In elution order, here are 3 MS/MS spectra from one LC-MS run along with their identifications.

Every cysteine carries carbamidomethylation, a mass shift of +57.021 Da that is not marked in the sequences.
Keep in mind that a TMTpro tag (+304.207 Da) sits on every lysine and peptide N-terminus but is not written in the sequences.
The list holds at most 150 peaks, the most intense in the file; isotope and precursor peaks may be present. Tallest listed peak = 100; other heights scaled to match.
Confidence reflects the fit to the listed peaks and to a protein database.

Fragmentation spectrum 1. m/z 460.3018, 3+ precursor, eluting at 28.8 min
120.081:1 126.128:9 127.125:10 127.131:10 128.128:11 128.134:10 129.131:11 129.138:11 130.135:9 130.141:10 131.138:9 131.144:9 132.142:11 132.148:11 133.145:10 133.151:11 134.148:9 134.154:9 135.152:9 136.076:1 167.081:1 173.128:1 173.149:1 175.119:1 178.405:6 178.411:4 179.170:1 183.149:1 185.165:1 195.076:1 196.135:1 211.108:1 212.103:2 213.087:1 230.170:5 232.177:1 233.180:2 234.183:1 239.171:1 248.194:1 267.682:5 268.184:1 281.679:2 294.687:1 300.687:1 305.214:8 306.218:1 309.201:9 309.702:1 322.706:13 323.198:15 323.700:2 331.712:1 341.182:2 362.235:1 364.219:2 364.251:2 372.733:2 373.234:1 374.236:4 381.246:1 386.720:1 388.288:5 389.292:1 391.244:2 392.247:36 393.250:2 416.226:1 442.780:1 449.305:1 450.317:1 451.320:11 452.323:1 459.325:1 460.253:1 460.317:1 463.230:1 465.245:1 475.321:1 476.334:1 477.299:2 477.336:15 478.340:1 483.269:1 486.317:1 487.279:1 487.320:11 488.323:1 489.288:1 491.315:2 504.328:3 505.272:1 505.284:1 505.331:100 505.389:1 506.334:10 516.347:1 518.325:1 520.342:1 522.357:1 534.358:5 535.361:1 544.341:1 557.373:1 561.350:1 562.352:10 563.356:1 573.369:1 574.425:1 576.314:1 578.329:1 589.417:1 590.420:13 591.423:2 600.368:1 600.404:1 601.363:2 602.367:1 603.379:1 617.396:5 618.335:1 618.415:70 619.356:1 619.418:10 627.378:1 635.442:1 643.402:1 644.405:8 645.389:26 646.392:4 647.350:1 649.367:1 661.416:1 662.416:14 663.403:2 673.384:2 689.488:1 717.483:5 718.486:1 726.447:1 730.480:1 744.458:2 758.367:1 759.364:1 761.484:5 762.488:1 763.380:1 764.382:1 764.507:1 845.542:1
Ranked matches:
- SLLVQT[-18.0106]K 0.90
Mods: dehydration on T6; Organism: Homo sapiens; Measured neutral mass: 1377.884 Da; Order not shown by the fragments: none
Peak labels: 505.331 b2 | 618.415 b3 | 392.247 b1 | 645.389 y3-NH3 | 477.336 a2 | 323.198 y3-NH3(2+) | 662.416 y3 | 322.706 y3-H2O(2+) | 590.420 a3 | 487.320 b2-H2O | 451.320 y1 | 132.148 reporter | 128.128 reporter | 129.138 reporter | 129.131 reporter | 132.142 reporter | 133.151 reporter | 127.131 reporter | 130.141 reporter | 128.134 reporter | 133.145 reporter | 127.125 reporter | 619.418 b3 isotope | 506.334 b2 isotope | 134.148 reporter | 131.138 reporter | 130.135 reporter | 134.154 reporter | 131.144 reporter | 135.152 reporter | 126.128 reporter | 644.405 y3-H2O | 305.214 tag ion | 761.484 y4 | 267.682 y2(2+) | 717.483 b4 | 534.358 y2 | 646.392 y3-NH3 isotope | 372.733 y4-NH3(2+) | 393.250 b1 isotope | 323.700 y3-NH3(2+) isotope | 364.251 a1 | 744.458 y4-NH3 | 212.103 internal QT[-18.0106] | 591.423 a3 isotope | 689.488 a4 | 478.340 a2 isotope | 452.323 y1 isotope | 488.323 b2-H2O isotope | 762.488 y4 isotope | 600.404 b3-H2O | 331.712 y3(2+) | 268.184 y2(2+) isotope | 718.486 b4 isotope | 845.542 b5 | 373.234 y4-NH3(2+) isotope | 535.361 y2 isotope | 381.246 y4(2+) | 306.218 tag ion isotope | 516.347 y2-H2O

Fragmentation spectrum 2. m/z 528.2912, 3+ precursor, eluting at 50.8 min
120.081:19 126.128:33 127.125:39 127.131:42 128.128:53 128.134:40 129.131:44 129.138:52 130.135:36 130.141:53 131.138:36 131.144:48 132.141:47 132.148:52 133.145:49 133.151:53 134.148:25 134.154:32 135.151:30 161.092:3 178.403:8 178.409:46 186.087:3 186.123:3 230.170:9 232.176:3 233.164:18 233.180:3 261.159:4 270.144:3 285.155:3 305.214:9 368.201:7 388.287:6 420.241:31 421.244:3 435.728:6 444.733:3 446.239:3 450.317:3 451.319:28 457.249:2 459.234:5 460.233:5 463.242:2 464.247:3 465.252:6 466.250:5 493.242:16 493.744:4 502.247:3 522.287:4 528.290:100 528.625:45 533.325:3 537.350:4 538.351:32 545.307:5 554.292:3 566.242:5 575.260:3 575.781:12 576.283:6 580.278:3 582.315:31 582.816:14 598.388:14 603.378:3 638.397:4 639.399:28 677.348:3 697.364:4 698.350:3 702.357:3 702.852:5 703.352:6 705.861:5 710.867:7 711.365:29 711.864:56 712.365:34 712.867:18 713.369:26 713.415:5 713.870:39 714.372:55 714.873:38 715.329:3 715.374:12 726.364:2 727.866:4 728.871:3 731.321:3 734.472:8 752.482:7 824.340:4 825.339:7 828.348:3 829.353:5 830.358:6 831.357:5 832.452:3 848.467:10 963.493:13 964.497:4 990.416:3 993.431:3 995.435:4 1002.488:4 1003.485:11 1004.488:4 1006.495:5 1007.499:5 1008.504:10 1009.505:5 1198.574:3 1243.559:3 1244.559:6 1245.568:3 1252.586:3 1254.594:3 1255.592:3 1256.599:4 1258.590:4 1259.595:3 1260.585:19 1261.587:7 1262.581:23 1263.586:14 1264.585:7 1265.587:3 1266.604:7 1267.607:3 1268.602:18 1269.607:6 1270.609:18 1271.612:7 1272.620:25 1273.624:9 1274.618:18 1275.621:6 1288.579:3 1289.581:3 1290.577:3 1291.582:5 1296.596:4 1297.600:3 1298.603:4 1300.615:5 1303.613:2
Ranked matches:
- DLSLDDFK with a sodium ion in place of a proton (+21.982 Da); the site is not settled 0.90
Organism: Homo sapiens; Measured neutral mass: 1581.852 Da
Peak labels: 528.290 parent(3+) | 133.151 reporter | 130.141 reporter | 128.128 reporter | 132.148 reporter | 129.138 reporter | 133.145 reporter | 131.144 reporter | 132.141 reporter | 528.625 parent(3+) isotope | 129.131 reporter | 127.131 reporter | 128.134 reporter | 127.125 reporter | 131.138 reporter | 130.135 reporter | 126.128 reporter | 134.154 reporter | 582.315 y7(2+) | 420.241 b1 | 135.151 reporter | 451.319 y1 | 134.148 reporter | 120.081 imm(F) | 598.388 y2 | 582.816 y7(2+) isotope | 848.467 b5 | 305.214 tag ion | 368.201 y3(2+) | 522.287 parent-H2O(3+) | 533.325 b2 | 421.244 b1 isotope

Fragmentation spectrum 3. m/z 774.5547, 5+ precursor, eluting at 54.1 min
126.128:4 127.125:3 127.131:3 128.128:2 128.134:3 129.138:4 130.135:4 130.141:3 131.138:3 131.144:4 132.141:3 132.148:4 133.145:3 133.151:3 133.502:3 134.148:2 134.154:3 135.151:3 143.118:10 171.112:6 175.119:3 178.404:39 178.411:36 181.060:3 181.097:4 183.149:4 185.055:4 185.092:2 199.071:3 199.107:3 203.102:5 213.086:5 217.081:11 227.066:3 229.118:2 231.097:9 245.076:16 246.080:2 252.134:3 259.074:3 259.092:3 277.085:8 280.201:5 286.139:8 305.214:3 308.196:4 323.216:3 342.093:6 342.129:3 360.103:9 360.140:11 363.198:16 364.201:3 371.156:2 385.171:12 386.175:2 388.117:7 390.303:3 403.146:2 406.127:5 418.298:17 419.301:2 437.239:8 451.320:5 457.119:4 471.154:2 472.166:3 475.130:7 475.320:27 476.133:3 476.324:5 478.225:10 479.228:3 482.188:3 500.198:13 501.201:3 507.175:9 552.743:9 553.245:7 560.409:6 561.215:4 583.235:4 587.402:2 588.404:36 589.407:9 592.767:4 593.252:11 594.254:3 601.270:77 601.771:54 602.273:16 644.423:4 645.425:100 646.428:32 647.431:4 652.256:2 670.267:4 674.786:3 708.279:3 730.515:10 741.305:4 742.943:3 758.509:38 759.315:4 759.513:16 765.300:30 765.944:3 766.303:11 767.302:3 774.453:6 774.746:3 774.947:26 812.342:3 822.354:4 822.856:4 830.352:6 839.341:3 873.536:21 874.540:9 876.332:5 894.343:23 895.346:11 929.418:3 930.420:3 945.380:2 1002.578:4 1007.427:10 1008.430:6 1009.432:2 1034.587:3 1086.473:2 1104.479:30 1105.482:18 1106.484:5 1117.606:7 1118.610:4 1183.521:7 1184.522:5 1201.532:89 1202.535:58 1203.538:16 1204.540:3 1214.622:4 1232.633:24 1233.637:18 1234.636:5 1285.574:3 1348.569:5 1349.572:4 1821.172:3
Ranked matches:
- LGLGIDEDDPTADDTSAAVTEEM[+15.9949]PPLEGDDDTSR isolated at M+1 0.99
Mods: oxidation on M23; Organism: Homo sapiens; Measured neutral mass: 3867.737 Da (M+1 peak); Order not shown by the fragments: P10-E22, T32-S33
Peak labels: 645.425 b4 | 1201.532 y11 | 601.270 y11(2+) | 1202.535 y11 isotope | 601.771 y11(2+) isotope | 758.509 b5 | 588.404 b3 | 646.428 b4 isotope | 1104.479 y10 | 765.300 y7 | 475.320 b2 | 1232.633 b9 | 894.343 y8 | 873.536 b6 | 1233.637 b9 isotope | 1105.482 y10 isotope | 418.298 b1 | 759.513 b5 isotope | 1203.538 y11 2nd isotope | 363.198 y3 | 602.273 y11(2+) 2nd isotope | 245.076 internal DE | 500.198 internal PTADD | 385.171 internal DPTA | 766.303 y7 isotope | 593.252 y5 | 360.140 internal TEE | 895.346 y8 isotope | 217.081 internal DT | 1007.427 y9 | 143.118 internal GL-CO | 730.515 a5 | 478.225 y4 | 552.743 y10(2+) | 589.407 b3 isotope | 874.540 b6 isotope | 507.175 internal TEEM[+15.9949] | 360.103 internal DED | 231.097 internal TE | 277.085 internal EM[+15.9949] | 437.239 internal PPLE | 286.139 internal GID | 553.245 y10(2+) isotope | 1183.521 y11-H2O | 475.130 internal DEDD | 1117.606 b8 | 388.117 internal EEM[+15.9949]-H2O | 171.112 internal GL | 1008.430 y9 isotope | 342.093 internal DED-H2O | 560.409 a3 | 876.332 y8-H2O | 406.127 internal EEM[+15.9949] | 1348.569 y12 | 1234.636 b9 2nd isotope | 476.324 b2 isotope | 213.086 internal DP | 1106.484 y10 2nd isotope | 203.102 internal TE-CO | 1184.522 y11-H2O isotope | 308.196 internal PPL | 181.097 internal PT-H2O | 131.144 reporter | 1349.572 y12 isotope | 1118.610 b8 isotope | 1214.622 b9-H2O | 1002.578 b7 | 647.431 b4 2nd isotope | 126.128 reporter | 130.135 reporter | 132.148 reporter | 129.138 reporter | 134.154 reporter | 674.786 y12(2+) | 199.071 internal DT-H2O | 259.074 internal EM[+15.9949]-H2O | 501.201 internal PTADD isotope | 133.151 reporter | 708.279 y6 | 127.131 reporter | 175.119 y1 | 131.138 reporter | 594.254 y5 isotope | 132.141 reporter | 127.125 reporter | 342.129 internal TEE-H2O | 128.134 reporter | 1204.540 y11 3rd isotope | 390.303 a1 | 227.066 internal DE-H2O | 133.145 reporter | 130.141 reporter | 199.107 internal PT | 135.151 reporter | 305.214 tag ion | 259.092 internal EE | 479.228 y4 isotope | 767.302 y7 2nd isotope | 364.201 y3 isotope | 476.133 internal DEDD isotope | 1086.473 y10-H2O | 419.301 b1 isotope | 403.146 internal TADD | 134.148 reporter | 229.118 internal ID | 128.128 reporter | 246.080 internal DE isotope | 185.092 internal DP-CO | 1009.432 y9 2nd isotope | 386.175 internal DPTA isotope

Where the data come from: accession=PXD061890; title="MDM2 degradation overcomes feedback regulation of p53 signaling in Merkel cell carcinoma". Biological source: Homo sapiens. Protein digestion was performed with trypsin. How were the spectra acquired? On Orbitrap Fusion Lumos, using HCD.